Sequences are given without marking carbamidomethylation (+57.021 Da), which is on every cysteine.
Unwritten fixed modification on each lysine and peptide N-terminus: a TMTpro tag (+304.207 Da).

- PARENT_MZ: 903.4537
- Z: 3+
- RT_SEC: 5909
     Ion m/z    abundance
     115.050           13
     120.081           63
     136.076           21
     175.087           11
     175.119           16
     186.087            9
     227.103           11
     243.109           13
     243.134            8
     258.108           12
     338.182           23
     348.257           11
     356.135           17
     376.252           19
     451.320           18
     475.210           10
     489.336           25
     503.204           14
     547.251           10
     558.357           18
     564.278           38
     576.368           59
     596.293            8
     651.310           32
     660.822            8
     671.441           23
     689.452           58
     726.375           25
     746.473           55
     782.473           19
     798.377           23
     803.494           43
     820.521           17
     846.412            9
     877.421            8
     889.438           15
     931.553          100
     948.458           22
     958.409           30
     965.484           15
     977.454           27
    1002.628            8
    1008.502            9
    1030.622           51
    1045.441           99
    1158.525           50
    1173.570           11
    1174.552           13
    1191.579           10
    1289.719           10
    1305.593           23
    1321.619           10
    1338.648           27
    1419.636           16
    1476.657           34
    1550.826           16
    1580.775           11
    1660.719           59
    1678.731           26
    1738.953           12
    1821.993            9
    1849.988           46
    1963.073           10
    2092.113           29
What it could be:
  ALSLGGQVW(+15.99)GNFLSCFSPEYR	90%
Theoretical neutral mass: 2707.3389 Da
Precursor error: +0.1 ppm
Cleavages seen: 19 of 20
Protein: Synaptic vesicle glycoprotein 2A (Sv2a, Q02563)
Species: Rattus norvegicus
Precursor neutral mass: 2707.339 Da
Matched peaks: internal GG at 115.050 | imm F at 120.081 | imm Y at 136.076 | y1 at 175.119 | internal GQ at 186.087 | internal PE at 227.103 | internal GGQ at 243.109 | y2 at 338.182 | a1 at 348.257 | b1 at 376.252 | b2 at 489.336 | y4-NH3 at 547.251 | b3-H2O at 558.357 | y4 at 564.278 | b3 at 576.368 | y5 at 651.310 | b4-H2O at 671.441 | b4 at 689.452 | b5 at 746.473 | y6 at 798.377 | b6 at 803.494 | b7 at 931.553 | y7 at 958.409 | a8 at 1002.628 | b8 at 1030.622 | y8 at 1045.441 | y9 at 1158.525 | b10 at 1289.719 | y10 at 1305.593 | y11 at 1419.636 | y12 at 1476.657 | b12 at 1550.826 | y13-H2O at 1660.719 | y13 at 1678.731

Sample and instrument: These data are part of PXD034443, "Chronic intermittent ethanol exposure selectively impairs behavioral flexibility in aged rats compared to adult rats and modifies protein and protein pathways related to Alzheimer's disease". Source organism: Rattus norvegicus. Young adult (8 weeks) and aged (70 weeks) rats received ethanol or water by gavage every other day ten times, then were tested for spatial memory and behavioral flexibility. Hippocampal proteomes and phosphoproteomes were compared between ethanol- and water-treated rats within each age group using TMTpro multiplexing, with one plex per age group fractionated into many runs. Sample details: material: hippocampus; time: young adult (8 weeks old at start); tmt mix: ethanol gavage and water gavage rats; fraction: 18. The peptides result from digestion with trypsin. The data come from Q Exactive HF.